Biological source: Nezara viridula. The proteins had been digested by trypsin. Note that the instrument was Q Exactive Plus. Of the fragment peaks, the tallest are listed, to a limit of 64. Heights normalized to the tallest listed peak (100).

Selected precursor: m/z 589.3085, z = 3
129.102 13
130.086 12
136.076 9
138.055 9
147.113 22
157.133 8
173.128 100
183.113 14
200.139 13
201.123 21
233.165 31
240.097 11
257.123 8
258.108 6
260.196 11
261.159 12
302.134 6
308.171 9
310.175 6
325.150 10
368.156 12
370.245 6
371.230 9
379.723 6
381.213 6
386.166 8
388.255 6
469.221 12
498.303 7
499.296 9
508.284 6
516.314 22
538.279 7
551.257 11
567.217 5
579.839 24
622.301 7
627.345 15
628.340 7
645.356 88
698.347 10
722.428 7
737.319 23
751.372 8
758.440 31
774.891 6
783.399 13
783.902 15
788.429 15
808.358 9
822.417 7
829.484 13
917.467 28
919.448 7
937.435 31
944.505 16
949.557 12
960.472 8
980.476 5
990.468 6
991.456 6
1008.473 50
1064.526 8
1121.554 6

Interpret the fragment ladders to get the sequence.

For precursor m/z 589.3085 and charge 3+: neutral mass 1764.904 Da.

The y ladder begins at 19.018 (water plus a proton) and is read from the C-terminus:
y1 147.113: +128.095 = K
y2 260.196: +113.083 = L/I
y3 388.255: +128.059 = Q
y4 516.314: +128.059 = Q
y5 645.356: +129.042 = E
y6 758.440: +113.084 = L/I
y7 829.484: +71.044 = A
y8 944.505: +115.021 = D
Mass difference, last y ion to MH+: 821.41 = an unread stretch

b series, N-terminal residue first, counted from a proton (1.007):
b2 201.123: +200.116 = a gap that could be L/I + S, or T + V
b4 371.230: +170.107 = a gap that could be A + V, or G + L/I
b5 508.284: +137.054 = H
b7 751.372: +243.088 = a gap that could be D + Q, or E + N, or G + W
b8 822.417: +71.045 = A
b9 937.435: +115.018 = D
b10 1008.473: +71.038 = A
b11 1121.554: +113.081 = L/I

These singly charged ions give only part of the sequence: [gap 200.116][gap 170.107]H[gap 243.088]ADALEQQLK. Leu and Ile weigh the same, so both are written L.

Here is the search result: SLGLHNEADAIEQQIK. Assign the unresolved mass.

SL weighs 200.116, for the gap of 200.116.
GL weighs 170.106, for the gap of 170.107.
NE weighs 243.086, for the gap of 243.088.
Whole peptide: calculated 1764.901 Da, measured 1764.904.

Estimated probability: 99%
Peak labels:
y1: 147.113
y2: 260.196
y3: 388.255
y4: 516.314
y5: 645.356
y6: 758.440
y6 2+: 379.723
y7: 829.484
y8: 944.505
y12 2+: 698.347
y14 2+: 783.399
b2: 201.123
b4: 371.230
b5: 508.284
b7: 751.372
b8: 822.417
b9: 937.435
b9 2+: 469.221
b10: 1008.473
b11: 1121.554
y1-H2O: 129.102
y1-NH3: 130.086
y3-H2O: 370.245
y4-H2O: 498.303
y5-H2O: 627.345
y14-NH3 2+: 774.891
b2-H2O: 183.113
b10-H2O: 990.468
b10-NH3: 991.456
a2: 173.128
a10: 980.476
internal EQ-H2O: 240.097
internal QQ: 257.123
internal EQ: 258.108
internal GLH: 308.171
internal EQQ-H2O: 368.156
internal EQQ: 386.166
y14 2+ isotope: 783.902